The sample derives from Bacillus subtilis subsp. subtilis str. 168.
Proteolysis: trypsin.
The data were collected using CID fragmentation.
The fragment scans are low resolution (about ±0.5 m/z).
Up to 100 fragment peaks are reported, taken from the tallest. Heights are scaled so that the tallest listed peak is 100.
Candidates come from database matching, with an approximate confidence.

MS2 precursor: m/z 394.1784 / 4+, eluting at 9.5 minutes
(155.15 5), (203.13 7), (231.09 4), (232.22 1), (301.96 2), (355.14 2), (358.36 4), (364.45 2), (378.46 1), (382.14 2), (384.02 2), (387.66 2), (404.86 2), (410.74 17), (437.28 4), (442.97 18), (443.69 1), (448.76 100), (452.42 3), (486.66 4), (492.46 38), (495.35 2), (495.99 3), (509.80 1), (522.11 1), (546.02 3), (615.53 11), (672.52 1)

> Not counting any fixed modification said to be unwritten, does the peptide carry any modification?
None.

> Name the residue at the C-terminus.
Arginine, written R.

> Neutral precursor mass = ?
By the relation M = (m/z − 1.00728) × 4, M is 1572.684 Da.

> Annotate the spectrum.
452.42 is y9++, 615.53 is y12++ +PND, 410.74 is y12+++, 448.76 is y13+++ +N, 492.46 is y14+++ +M, 231.09 is b2 +VM, 203.13 is a2

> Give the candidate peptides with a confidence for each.
VMNPNDHPHGGGEGR
Match confidence: 0.99

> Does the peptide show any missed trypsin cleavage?
No missed cleavages.

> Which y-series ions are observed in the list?
y9, y12, y13 and y14.

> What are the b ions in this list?
b2.